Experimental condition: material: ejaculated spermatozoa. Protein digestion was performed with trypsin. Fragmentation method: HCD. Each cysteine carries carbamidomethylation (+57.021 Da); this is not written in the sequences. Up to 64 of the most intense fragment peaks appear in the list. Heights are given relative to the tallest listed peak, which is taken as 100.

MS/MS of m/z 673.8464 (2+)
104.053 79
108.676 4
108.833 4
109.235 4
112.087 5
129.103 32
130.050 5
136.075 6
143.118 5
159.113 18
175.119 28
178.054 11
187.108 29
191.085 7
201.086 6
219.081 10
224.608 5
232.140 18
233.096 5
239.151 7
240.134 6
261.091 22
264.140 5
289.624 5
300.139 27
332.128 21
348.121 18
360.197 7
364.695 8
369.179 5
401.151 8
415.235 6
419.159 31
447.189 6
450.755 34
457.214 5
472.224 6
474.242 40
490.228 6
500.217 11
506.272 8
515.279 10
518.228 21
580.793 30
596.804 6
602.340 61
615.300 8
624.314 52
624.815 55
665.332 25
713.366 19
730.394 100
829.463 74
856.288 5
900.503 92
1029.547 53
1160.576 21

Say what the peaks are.
y1 +R 175.12
y2 +G 232.14
y3 +Q 360.20
y4 +N 474.24
y5 +K 602.34
y6 +Q 730.39
y7 +V 829.46
y7++ 415.24
y8 +A 900.50
y8++ 450.76
y9 +E 1029.55
y9++ 515.28
y10 +M 1160.58
y10++ 580.79
y11++ +S 624.31
b2 +VS 187.11
b4 +ME 447.19
b5 +A 518.23
y4-NH3 457.21
y6-NH3 713.37
y9-H2O++ 506.27
y11-H2O++ 615.30
b3-H2O 300.14
b5-H2O 500.22
a2 159.11
parent-NH3++ 665.33
SM-CO internal 191.09
EA internal 201.09
SM internal 219.08
ME-CO internal 233.10
ME internal 261.09
MEA internal 332.13
SME internal 348.12
SMEA internal 419.16
Imm-M 104.05
Imm-R-NH3 112.09
y11++ isotope 624.82

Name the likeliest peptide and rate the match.
VSMEAVQKNQGR [0.99]

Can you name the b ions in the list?
b2, b4 and b5.

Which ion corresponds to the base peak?
Assignment for m/z 730.394: y6, i.e. the last 6 residues (QKNQGR), charge 1+.

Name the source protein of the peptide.
Quinone oxidoreductase-like protein 1 (CRYZL1, O95825), residues 331 to 342.